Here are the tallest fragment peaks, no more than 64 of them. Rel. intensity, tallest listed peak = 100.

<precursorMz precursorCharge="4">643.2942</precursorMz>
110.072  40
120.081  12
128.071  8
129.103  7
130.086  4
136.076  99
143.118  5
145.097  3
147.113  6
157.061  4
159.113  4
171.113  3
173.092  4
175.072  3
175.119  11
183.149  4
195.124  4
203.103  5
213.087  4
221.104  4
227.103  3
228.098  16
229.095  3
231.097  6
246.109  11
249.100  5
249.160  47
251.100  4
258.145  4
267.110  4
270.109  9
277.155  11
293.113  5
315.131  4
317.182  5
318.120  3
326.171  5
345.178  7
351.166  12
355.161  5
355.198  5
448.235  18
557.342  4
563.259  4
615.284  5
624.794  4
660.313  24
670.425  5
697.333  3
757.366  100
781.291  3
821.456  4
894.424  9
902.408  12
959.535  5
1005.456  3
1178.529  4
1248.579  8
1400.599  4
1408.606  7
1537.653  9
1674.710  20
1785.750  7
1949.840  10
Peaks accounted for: 757.366 [y6+], 136.076 [Y immonium], 249.160 [a2+], 110.072 [H immonium], 660.313 [y5+], 1674.710 [y13+], 448.235 [y3+], 228.098 [internal-SSA-H2O], 120.081 [F immonium], 175.119 [y1+], 246.109 [internal-SSA], 277.155 [b2+], 1949.840 [y15+], 894.424 [y7+], 1537.653 [y12+], 1248.579 [y10+], 1408.606 [y11+], 1785.750 [y14-NH3+], 345.178 [internal-SSAV], 326.171 [internal-PDL], 249.100 [internal-HE-H2O], 355.161 [internal-PEQ], 143.118 [internal-AV-CO], 258.145 [internal-SAV], 157.061 [internal-SS-H2O], 563.259 [y4+], 267.110 [internal-HE], 624.794 [y10++], 213.087 [internal-PD], 227.103 [internal-PE], 171.113 [internal-AV], 175.072 [internal-SS], 1005.456 [y8-NH3+], 318.120 [y2-NH3+]
Assignment: LYSSAVFQHEC(+57.02)PEQHPPDLC(+57.02)R (prob. 99%)
Monoisotopic mass: 2569.1478 Da
Matched intensity: 77%
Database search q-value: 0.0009
Precursor neutral mass: 2569.148 Da
Order taken from the database: L1-Y2, S3-V6, F7-Q8, P12-Q14, L19-C20

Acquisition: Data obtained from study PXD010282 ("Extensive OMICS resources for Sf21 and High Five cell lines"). Organisms in this study: Spodoptera frugiperda and Trichoplusia ni. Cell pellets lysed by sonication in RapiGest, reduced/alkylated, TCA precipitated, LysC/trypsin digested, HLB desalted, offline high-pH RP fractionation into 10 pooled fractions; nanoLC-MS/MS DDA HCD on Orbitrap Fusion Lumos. The peptides come from proteins digested with trypsin. Peaks come from MaxQuant's processed lists, in which most multiply charged fragments are given as 1+.